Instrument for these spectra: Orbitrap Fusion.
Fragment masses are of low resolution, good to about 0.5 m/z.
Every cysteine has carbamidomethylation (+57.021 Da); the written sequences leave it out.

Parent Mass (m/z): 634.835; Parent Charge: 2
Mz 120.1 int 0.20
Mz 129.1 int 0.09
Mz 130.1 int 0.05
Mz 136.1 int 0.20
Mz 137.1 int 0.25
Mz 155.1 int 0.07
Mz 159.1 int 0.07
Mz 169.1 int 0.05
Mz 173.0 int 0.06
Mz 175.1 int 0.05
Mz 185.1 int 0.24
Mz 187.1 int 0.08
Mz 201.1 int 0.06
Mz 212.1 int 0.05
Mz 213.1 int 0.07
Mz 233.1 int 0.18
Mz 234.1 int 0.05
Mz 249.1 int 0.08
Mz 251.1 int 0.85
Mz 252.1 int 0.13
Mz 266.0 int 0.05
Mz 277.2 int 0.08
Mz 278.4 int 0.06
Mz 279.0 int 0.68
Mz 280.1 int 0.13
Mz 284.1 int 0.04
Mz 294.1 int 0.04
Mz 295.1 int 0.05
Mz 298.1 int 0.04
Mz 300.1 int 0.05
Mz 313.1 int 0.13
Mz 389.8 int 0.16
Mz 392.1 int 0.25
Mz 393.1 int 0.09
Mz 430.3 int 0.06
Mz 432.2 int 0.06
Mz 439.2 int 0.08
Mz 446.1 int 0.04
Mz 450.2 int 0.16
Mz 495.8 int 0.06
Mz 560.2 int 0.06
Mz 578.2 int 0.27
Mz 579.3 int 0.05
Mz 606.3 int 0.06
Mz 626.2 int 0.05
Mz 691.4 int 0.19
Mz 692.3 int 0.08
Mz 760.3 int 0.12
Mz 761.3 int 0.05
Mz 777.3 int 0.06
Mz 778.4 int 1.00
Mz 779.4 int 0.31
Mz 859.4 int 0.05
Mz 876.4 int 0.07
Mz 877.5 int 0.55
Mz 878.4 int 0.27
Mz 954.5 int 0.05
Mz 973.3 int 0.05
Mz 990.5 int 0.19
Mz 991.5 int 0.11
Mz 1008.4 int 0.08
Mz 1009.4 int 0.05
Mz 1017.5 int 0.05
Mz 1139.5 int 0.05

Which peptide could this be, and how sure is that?
DYLVSLQHQR[Label:13C(6)15N(4)] 0.99

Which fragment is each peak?
136.1: Imm-Y, 185.1: y1, 251.1: a2, 279.0: b2, 295.1: y2-H2O, 313.1: y2, 389.8: y6++, 392.1: b3, 393.1: b3 isotope, 432.2: y3-H2O, 439.2: y7++, 450.2: y3, 495.8: y8++, 578.2: y4 or b5, 691.4: y5 or b6, 760.3: y6-H2O, 778.4: y6, 779.4: y6 isotope, 859.4: y7-H2O, 877.5: y7, 878.4: y7 isotope, 990.5: y8, 991.5: y8 isotope

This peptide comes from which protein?
TRAF2 and NCK-interacting protein kinase (TNIK, Q9UKE5), residues 498 to 507.